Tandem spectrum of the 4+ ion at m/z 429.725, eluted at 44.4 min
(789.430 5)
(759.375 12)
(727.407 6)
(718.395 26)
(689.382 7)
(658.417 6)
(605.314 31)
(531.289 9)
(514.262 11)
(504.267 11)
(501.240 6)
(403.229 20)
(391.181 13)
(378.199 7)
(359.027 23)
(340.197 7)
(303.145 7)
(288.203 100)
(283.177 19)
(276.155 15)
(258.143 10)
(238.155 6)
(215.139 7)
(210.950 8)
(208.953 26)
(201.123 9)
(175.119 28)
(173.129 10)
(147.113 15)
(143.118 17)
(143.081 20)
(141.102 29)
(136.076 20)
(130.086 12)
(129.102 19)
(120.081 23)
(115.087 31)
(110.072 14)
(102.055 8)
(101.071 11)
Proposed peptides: {"[+57.0215]-KPGTNDYRPVQDLR": "30%", "KPGTND[+57.0215]YRPVQDLR": "10%", "K[+57.0215]PGTNDYRPVQDLR": "10%", "none of these": "50%"}
The peaks do not settle the modification site.
Observed mass: 1714.871 Da
Interpreted peaks (first sequence): 175.119 (y1), 288.203 (y2), 403.229 (y3), 531.289 (y4), 727.407 (y6), 283.177 (b2), 340.197 (b3), 514.262 (y4-NH3), 101.071 (immonium Q), 136.076 (immonium Y)

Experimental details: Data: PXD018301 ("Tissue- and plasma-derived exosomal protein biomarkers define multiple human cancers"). Organisms in this study: Homo sapiens and Mus musculus. Conditions of this sample: strain: Pan02 (pancreatic cancer cell line); material: exosomes from cell culture supernatant; extract: sequential ultracentrifugation, tryptic digest. Proteins were digested with trypsin. Fragmentation used: HCD.